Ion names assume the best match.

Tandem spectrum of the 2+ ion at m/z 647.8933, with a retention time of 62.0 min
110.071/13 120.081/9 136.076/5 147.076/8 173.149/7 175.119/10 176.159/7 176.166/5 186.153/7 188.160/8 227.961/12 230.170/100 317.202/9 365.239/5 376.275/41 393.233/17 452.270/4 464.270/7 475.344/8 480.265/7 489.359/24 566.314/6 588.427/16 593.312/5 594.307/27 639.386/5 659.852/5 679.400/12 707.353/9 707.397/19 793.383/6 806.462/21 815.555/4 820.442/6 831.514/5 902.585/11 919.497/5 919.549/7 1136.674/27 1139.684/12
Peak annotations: tag ion at 230.17; y1 at 376.28; y3 at 588.43; imm F at 120.08; b1 at 317.20; b4 at 707.35; y2 at 475.34; b2 at 464.27; b5 at 820.44; b3 at 593.31; y5 at 831.51
Proposed peptide: [TMT6plex]-SFENIVK[TMT6plex] (99%)
Precursor error: +1.7 ppm | Share of listed intensity explained: 41% | Backbone bonds with an ion: 6 of 6 | Protein match: LD39986p (Rab10, O15971) | Location: 96-102 | Precursor neutral mass: 1293.772 Da

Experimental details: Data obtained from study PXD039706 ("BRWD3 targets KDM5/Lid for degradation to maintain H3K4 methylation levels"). Source species: Drosophila melanogaster. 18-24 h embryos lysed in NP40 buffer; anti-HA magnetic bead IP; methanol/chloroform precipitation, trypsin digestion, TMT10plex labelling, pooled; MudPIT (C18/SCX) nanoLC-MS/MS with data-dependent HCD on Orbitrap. The sample: material: embryos; time: 18-24 h after egg laying; extract: anti-HA immunoprecipitation; mixed conditions: BRWD3-HA IP and Oregon-R control IP, 3 replicates each. Digestion was done with trypsin. Which instrument and fragmentation? Orbitrap Fusion and HCD.